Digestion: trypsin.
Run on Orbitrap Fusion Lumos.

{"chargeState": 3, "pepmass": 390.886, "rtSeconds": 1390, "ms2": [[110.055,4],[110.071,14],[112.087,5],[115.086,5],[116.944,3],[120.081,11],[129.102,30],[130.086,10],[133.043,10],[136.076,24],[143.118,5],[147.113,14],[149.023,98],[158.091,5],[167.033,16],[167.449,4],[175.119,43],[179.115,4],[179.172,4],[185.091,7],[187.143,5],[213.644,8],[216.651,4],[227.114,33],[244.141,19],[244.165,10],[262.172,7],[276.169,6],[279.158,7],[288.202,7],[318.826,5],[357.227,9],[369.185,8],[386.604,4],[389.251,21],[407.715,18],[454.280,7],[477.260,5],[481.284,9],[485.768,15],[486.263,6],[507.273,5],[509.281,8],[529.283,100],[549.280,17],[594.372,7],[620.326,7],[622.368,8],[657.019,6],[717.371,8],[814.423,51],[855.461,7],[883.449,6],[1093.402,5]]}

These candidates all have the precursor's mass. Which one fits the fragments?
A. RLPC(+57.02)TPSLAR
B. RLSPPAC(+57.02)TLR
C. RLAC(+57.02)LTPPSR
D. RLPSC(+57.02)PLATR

(B)

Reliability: 98%
Assignments:
m/z 175.119: y1
m/z 288.202: y2
m/z 389.251: y3
m/z 549.280: y4
m/z 620.326: y5
m/z 717.371: y6
m/z 814.423: y7
m/z 407.715: y7++
m/z 357.227: b3
m/z 179.115: b3++
m/z 454.280: b4
m/z 276.169: b5++
m/z 622.368: b6
m/z 883.449: b8
m/z 158.091: y1-NH3
m/z 594.372: a6
m/z 112.087: R-NH3 immonium
m/z 133.043: C(cam) immonium